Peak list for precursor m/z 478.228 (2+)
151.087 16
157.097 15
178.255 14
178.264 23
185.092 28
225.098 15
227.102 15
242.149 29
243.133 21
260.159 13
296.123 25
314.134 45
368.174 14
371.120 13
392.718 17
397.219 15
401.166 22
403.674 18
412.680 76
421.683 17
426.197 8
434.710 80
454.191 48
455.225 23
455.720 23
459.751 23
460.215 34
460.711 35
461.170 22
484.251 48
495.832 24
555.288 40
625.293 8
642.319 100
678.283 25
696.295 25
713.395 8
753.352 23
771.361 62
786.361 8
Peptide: SPESASHQL [0.99]
Modified residues: none; Elemental formula: C39H62N12O16; Theoretical neutral mass: 954.4407 Da; Backbone bonds with an ion: 8 of 8; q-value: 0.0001; Protein: Leucine zipper putative tumor suppressor 1 (LZTS1, Q9Y250); Protein positions: 141-149; Taxon: Homo sapiens; Precursor neutral mass: 954.441 Da; Residues whose order the peaks leave open: none
Fragment ions:
157.097  a2+
185.092  b2+
225.098  SH internal
227.102  PE internal
242.149  y2-H2O+
243.133  y2-NH3+
260.159  y2+
296.123  b3-H2O+
314.134  b3+
397.219  y3+
401.166  b4+
403.674  b8-H2O++
412.680  b8++
426.197  y8-NH3++
434.710  y8++
454.191  b5-H2O+
484.251  y4+
555.288  y5+
625.293  y6-NH3+
642.319  y6+
678.283  b7-H2O+
696.295  b7+
753.352  y7-H2O+
771.361  y7+

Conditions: Species of origin: Homo sapiens. Experimental condition: material: brain tumor tissue; clinical group: medulloblastoma; extract: HLA class I immunoprecipitation (W6/32). Protease: none. Fragmentation: CID; instrument: Orbitrap Fusion Lumos.